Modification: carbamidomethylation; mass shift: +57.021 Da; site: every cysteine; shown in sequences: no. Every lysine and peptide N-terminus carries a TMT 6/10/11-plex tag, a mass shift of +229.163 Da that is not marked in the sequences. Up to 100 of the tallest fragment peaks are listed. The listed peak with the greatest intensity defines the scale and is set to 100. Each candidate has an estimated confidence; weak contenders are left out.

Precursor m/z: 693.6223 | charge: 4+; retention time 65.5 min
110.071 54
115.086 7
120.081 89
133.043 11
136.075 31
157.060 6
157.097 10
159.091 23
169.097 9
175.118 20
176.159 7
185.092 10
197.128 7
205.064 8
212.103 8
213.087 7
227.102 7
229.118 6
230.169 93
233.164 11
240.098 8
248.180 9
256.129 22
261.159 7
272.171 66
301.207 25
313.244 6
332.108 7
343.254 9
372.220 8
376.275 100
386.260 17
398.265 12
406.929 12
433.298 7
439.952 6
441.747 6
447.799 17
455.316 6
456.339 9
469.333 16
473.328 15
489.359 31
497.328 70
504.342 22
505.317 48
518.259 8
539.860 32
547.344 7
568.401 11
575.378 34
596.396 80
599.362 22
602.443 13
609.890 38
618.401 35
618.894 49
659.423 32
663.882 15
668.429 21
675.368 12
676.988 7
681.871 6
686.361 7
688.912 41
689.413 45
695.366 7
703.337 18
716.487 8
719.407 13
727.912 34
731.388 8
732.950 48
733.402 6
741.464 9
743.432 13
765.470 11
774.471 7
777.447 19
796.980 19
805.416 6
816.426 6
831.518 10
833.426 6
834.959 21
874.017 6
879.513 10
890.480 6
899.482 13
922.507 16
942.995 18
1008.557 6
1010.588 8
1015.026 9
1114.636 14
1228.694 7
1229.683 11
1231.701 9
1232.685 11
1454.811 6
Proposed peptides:
1. APVVM[Oxidation]GSSEDVQEFLEIYRK (99%)
Mods: oxidation on M5; Chemical formula: C118[13C]8H201N27[15N]2O38S; Calculated mass: 2770.4617 Da; Precursor mass error: -0.6 ppm; Matched intensity: 37%; Bond coverage: 12 of 19; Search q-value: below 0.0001; From protein: Fructose-1,6-bisphosphatase 1 (Fbp1, Q9QXD6); Position in protein: 315-334; Protein's organism: Mus musculus; Neutral mass: 2770.460 Da
Fragment assignments: y1 376.275, y7^2 599.362, y8^2 663.882, y9 1454.811, y9^2 727.912, y10^2 777.447, y11^2 834.959, y12^2 899.482, y13^2 942.995, y15^2 1015.026, b1 301.207, b3 497.328, b4 596.396, b5 743.432, y12-18^2 890.480, a3 469.333, a4 568.401, int SED 332.108, int QEFL 518.259, immonium F 120.081, immonium Y 136.075, cleaved tag 230.169

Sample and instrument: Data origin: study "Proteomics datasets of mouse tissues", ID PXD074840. The biological source of the sample is Mus musculus. Conditions of this sample: strain: C57BL/6N; sex: male and female mixed in TMT set. Cleaved with trypsin. Peptides were fragmented with HCD and the spectra were recorded on Orbitrap Exploris 240.